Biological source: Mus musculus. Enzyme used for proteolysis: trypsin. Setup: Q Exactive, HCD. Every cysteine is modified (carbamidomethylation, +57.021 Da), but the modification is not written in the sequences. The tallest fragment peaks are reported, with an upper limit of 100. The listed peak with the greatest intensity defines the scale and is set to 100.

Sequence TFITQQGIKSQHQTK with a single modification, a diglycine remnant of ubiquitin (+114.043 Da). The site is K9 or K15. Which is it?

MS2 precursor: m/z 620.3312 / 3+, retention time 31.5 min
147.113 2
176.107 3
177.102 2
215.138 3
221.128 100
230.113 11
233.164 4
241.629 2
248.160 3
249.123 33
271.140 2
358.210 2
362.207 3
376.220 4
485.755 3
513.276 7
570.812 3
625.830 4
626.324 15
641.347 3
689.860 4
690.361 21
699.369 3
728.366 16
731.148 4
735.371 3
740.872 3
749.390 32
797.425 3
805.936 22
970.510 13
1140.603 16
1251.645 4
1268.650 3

Putting the modification on K9 matches y3+ at 376.220, y4+ at 513.276 and y6+ at 728.366; putting it on K15 does not. K9 is the modified position, so the peptide reads TFITQQGIK(gg)SQHQTK.

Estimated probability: 0.99
Assignments:
  147.113 y1+
  248.160 y2+
  376.220 y3+
  513.276 y4+
  641.347 y5+
  728.366 y6+
  970.510 y7+
  485.755 y7++
  1140.603 y9+
  570.812 y9++
  1268.650 y10+
  749.390 y12++
  805.936 y13++
  249.123 b2+
  362.207 b3+
  358.210 y3-H2O+
  1251.645 y10-NH3+
  625.830 y10-H2O++
  626.324 y10-NH3++
  689.860 y11-H2O++
  690.361 y11-NH3++
  740.872 y12-NH3++
  797.425 b13-H2O++
  221.128 a2+
  215.138 internal IT
  230.113 internal TQ